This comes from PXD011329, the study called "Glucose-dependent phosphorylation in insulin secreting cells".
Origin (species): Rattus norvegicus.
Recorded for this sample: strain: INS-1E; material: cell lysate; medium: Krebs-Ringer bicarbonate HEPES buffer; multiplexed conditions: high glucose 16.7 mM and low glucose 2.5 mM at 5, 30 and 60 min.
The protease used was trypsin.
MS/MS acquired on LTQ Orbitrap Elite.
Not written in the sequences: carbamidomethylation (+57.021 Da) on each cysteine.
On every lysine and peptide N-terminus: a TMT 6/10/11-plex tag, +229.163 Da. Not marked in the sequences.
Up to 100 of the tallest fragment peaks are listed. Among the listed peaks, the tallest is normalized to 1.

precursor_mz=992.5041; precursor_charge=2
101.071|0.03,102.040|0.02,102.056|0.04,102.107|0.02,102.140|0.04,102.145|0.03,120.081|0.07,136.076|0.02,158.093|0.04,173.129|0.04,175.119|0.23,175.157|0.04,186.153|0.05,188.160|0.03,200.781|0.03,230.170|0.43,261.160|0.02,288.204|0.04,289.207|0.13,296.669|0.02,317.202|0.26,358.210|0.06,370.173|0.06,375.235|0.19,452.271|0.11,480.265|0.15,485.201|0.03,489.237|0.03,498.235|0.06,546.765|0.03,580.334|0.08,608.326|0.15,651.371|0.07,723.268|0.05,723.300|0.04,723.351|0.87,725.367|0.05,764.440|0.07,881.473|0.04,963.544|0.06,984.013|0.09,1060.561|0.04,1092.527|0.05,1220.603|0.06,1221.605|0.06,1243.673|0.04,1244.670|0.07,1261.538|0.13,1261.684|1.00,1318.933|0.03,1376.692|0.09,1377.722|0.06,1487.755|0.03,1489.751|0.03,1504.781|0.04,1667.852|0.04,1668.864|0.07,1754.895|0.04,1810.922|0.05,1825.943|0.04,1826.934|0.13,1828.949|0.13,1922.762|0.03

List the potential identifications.
SYQDPSNAQFLESIR
Probability: 99%

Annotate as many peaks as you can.
175.119 y(1)+ | 288.204 y(2)+ | 375.235 y(3)+ | 764.440 y(6)+ | 963.544 y(8)+ | 1376.692 y(12)+ | 317.202 b(1)+ | 480.265 b(2)+ | 608.326 b(3)+ | 723.351 b(4)+ | 1092.527 b(8)+ | 158.093 y(1)-NH3+ | 358.210 y(3)-NH3+ | 1060.561 y(9)-NH3+ | 289.207 a(1)+ | 452.271 a(2)+ | 580.334 a(3)+ | 261.160 internal-FL | 370.173 internal-PSNA | 498.235 internal-PSNAQ | 101.071 imm. Q | 102.056 imm. E | 120.081 imm. F | 136.076 imm. Y | 230.170 tag ion

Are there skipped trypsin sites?
The peptide contains none.

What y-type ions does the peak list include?
y1, y2, y3, y6, y8 and y12.

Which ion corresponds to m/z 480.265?
m/z 480.265 represents b(2)+, namely the first 2 residues (SY), charge 1+.

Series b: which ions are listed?
b1, b2, b3, b4 and b8.